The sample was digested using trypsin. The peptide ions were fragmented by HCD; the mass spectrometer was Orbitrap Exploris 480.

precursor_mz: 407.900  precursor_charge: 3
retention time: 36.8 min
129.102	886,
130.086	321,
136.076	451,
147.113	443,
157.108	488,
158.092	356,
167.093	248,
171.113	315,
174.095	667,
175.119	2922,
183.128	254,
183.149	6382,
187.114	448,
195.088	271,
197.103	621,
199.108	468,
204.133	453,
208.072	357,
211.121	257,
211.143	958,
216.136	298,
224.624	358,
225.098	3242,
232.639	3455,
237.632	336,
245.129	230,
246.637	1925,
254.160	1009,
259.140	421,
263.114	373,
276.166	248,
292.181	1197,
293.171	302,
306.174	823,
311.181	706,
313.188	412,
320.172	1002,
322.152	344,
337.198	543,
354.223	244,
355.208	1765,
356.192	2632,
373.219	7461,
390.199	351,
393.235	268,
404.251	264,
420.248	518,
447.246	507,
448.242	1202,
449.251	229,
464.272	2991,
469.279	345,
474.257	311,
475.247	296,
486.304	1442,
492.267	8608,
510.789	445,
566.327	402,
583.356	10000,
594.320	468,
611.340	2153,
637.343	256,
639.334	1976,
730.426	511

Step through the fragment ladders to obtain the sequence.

For precursor m/z 407.900 and charge 3+: neutral mass 1220.678 Da.

y series read C-terminus first; origin at water plus a proton (19.018):
y1 175.119: +156.101 = R
y2 276.166: +101.047 = T
y3 373.219: +97.053 = P
y4 486.304: +113.085 = L/I
y5 583.356: +97.052 = P
y6 730.426: +147.070 = F
Intact peptide (MH+) less the final y ion: 491.26 = a stretch of undetermined residues

b ladder as read from the N-terminus, with a proton (1.007) as the base:
b2 254.160: +253.153 = a gap that could be P + R
b3 355.208: +101.048 = T
b4 492.267: +137.059 = H
b5 639.334: +147.067 = F

Result: [253.153]THFPLPTR, incomplete where a mass is shown. Leu and Ile weigh the same, so both are written L.

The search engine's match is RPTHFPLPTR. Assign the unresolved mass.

RP accounts for the 253.153 gap (calc. 253.154).
Total: 1220.678 Da calculated, 1220.678 Da from the precursor.

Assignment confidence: firm
Labelled peaks: 157.108: y1-H2O; 158.092: y1-NH3; 171.113: internal-PT-CO; 175.119: y1; 183.149: internal-PL-CO; 187.114: y3(2+); 199.108: internal-PT; 211.143: internal-PL; 237.632: b4-H2O(2+); 245.129: internal-FP; 246.637: b4(2+); 254.160: b2; 259.140: y2-NH3; 276.166: y2; 292.181: y5(2+); 320.172: b5(2+); 337.198: b3-H2O; 355.208: b3; 356.192: y3-NH3; 373.219: y3; 464.272: a4; 469.279: y4-NH3; 474.257: b4-H2O; 475.247: b4-NH3; 486.304: y4; 492.267: b4; 566.327: y5-NH3; 583.356: y5; 611.340: a5; 639.334: b5; 730.426: y6